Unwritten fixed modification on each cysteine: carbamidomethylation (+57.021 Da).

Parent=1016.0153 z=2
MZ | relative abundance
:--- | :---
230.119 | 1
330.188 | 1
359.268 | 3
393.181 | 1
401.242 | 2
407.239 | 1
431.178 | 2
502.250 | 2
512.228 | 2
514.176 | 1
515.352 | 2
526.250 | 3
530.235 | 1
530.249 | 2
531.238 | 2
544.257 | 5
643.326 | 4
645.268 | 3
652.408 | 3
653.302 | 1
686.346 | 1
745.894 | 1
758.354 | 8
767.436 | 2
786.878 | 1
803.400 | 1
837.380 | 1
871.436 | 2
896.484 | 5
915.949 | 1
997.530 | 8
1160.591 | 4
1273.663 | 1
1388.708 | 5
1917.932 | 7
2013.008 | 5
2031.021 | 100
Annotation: y3 at 359.268, y5 at 515.352, y6 at 652.408, y7 at 767.436, y8 at 896.484, y9 at 997.530, y10 at 1160.591, y11 at 1273.663, y12 at 1388.708, y16^2 at 915.949, y17 at 1917.932, b5 at 544.257, b6 at 643.326, b7 at 758.354, b8 at 871.436, y12-NH3^2 at 686.346, b5-H2O at 526.250, prec at 2031.021, HGVI internal at 407.239, SDID internal at 431.178
Call: ISDIDVDLYTEDHGVIVK
Assignment confidence: near certain
Mods: none
Mass error: -2.3 ppm
Share of listed intensity explained: 85%
Bond coverage: 12 of 17
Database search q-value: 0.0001
Measured neutral mass: 2030.016 Da

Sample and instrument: Proteolytic enzyme: trypsin. For these measurements the instrument was timsTOF Pro.